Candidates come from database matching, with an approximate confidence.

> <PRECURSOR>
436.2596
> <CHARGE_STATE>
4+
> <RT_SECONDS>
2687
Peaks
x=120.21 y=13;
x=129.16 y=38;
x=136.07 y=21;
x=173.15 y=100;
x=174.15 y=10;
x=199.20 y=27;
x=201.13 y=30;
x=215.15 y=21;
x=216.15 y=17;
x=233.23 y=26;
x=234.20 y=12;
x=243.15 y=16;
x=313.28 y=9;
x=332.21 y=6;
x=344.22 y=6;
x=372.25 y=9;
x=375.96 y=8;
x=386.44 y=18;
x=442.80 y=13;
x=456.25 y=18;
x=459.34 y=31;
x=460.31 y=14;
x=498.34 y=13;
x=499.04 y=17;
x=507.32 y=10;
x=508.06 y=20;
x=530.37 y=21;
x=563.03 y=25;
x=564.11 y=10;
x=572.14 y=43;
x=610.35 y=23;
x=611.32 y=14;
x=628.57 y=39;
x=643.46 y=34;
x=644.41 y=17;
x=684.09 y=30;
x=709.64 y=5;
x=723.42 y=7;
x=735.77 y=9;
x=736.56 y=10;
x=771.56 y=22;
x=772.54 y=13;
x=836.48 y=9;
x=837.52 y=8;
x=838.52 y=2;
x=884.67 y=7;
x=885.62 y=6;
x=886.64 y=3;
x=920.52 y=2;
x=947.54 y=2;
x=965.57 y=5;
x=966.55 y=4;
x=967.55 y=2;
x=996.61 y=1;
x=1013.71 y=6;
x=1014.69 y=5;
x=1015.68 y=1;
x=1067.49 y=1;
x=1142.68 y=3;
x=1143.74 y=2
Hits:
#1 SLASQLEEIKLQVRK - confident
Mods: none; Chemical formula: C76H136N22O24; Calculated monoisotopic mass: 1741.0098 Da; Precursor mass error: -0.3 ppm; Intensity explained: 54%; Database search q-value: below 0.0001; From protein: Leucine zipper protein 1 (Luzp1, Q8R4U7); Residues: 336-350; Taxon: Mus musculus
Peak labels: 530.37 is y4, 643.46 is y5, 771.56 is y6, 386.44 is y6(2+), 884.67 is y7, 442.80 is y7(2+), 1013.71 is y8, 507.32 is y8(2+), 1142.68 is y9, 572.14 is y9(2+), 628.57 is y10(2+), 735.77 is y12(2+), 201.13 is b2, 129.16 is y1-H2O, 498.34 is y8-H2O(2+), 563.03 is y9-H2O(2+), 173.15 is a2, 459.34 is a5, 644.41 is y5+i, 772.54 is y6+i, 1143.74 is y9+i

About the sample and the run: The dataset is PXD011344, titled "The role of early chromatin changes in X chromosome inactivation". The biological material was derived from Mus musculus. Sample details: strain: TX1072 female embryonic stem cell line or derived clone; material: embryonic stem cell nuclear extract; extract: anti-FLAG immunoprecipitation, on-bead digest. Enzyme used for proteolysis: trypsin. Instrument: Orbitrap Fusion; fragmentation: HCD. Fragment masses are of low resolution, good to about 0.5 m/z.